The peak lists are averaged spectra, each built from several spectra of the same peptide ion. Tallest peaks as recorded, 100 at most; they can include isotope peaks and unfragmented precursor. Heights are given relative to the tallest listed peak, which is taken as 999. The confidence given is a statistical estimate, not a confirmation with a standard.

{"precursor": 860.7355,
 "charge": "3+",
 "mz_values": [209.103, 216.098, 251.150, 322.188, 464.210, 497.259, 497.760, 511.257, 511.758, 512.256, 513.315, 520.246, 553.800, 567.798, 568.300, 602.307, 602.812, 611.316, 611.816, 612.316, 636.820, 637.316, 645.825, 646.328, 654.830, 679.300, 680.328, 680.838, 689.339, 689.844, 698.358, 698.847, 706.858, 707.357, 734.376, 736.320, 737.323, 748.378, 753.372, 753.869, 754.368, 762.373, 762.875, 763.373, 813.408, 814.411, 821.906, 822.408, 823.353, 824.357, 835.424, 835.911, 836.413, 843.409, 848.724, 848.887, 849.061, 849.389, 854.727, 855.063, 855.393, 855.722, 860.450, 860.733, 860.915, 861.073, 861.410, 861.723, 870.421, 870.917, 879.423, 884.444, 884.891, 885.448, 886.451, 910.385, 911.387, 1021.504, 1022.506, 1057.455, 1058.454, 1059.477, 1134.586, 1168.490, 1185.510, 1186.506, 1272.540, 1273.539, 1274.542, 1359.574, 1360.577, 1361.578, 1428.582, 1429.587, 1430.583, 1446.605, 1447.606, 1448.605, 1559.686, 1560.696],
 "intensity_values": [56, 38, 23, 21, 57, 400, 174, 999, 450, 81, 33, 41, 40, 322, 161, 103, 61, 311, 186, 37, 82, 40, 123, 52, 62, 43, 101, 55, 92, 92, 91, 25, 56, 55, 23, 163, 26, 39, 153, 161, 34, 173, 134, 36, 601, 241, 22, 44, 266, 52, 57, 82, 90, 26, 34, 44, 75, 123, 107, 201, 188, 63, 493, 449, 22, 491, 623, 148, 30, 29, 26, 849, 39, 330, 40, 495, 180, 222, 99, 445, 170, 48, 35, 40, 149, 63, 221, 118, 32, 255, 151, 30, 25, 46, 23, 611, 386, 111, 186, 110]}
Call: RLLEGEDAHLSSSQFSSGSQSSRD
Assignment confidence: near certain, 99%
Modifications: none | Molecular formula: C104H166N34O43 | Calculated monoisotopic mass: 2579.1848 Da | Matched intensity: 84% | Bonds covered: 13 of 23 | From protein: Keratin, type I cytoskeletal 14 (KRT14, P02533) | Protein positions: 417-440 | Organism: Homo sapiens
Fragment matches:
m/z 209.10: internal AH
m/z 216.10: internal SQ
m/z 251.15: internal HL
m/z 322.19: internal AHL
m/z 464.21: y4
m/z 511.26: b9^2
m/z 511.76: b9^2 iso1
m/z 512.26: b9^2 iso2
m/z 567.80: b10^2
m/z 568.30: b10^2 iso1
m/z 602.31: b11-H2O^2
m/z 602.81: b11-H2O^2 iso1
m/z 611.32: b11^2
m/z 611.82: b11^2 iso1
m/z 612.32: b11^2 iso2
m/z 645.83: b12-H2O^2
m/z 646.33: b12-H2O^2 iso1
m/z 654.83: b12^2
m/z 679.30: y6
m/z 689.34: b13-H2O^2
m/z 689.84: b13-H2O^2 iso1
m/z 736.32: y7
m/z 737.32: y7 iso1
m/z 753.37: b14-H2O^2
m/z 753.87: b14-H2O^2 iso1
m/z 754.37: b14-H2O^2 iso2
m/z 762.37: b14^2
m/z 762.88: b14^2 iso1
m/z 763.37: b14^2 iso2
m/z 813.41: b7
m/z 814.41: b7 iso1
m/z 823.35: y8
m/z 824.36: y8 iso1
m/z 835.91: b15^2
m/z 836.41: b15^2 iso1
m/z 854.73: precursor-H2O^3
m/z 855.06: precursor-NH3^3
m/z 855.39: precursor-NH3^3 iso1
m/z 855.72: precursor-NH3^3 iso2
m/z 860.73: precursor^3
m/z 861.07: precursor^3 iso1
m/z 861.41: precursor^3 iso2
m/z 870.42: b16-H2O^2
m/z 870.92: b16-H2O^2 iso1
m/z 879.42: b16^2
m/z 884.44: b8
m/z 885.45: b8 iso1
m/z 886.45: b8 iso2
m/z 910.39: y9
m/z 911.39: y9 iso1
m/z 1021.50: b9
m/z 1022.51: b9 iso1
m/z 1057.46: y10
m/z 1058.45: y10 iso1
m/z 1134.59: b10
m/z 1168.49: y11-NH3
m/z 1185.51: y11
m/z 1186.51: y11 iso1
m/z 1272.54: y12
m/z 1273.54: y12 iso1
m/z 1274.54: y12 iso2
m/z 1359.57: y13
m/z 1360.58: y13 iso1
m/z 1361.58: y13 iso2
m/z 1429.59: y14-NH3
m/z 1430.58: y14-NH3 iso1
m/z 1446.61: y14
m/z 1447.61: y14 iso1
m/z 1448.61: y14 iso2
m/z 1559.69: y15
m/z 1560.70: y15 iso1

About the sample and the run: Sample from Homo sapiens. Fragmented by HCD.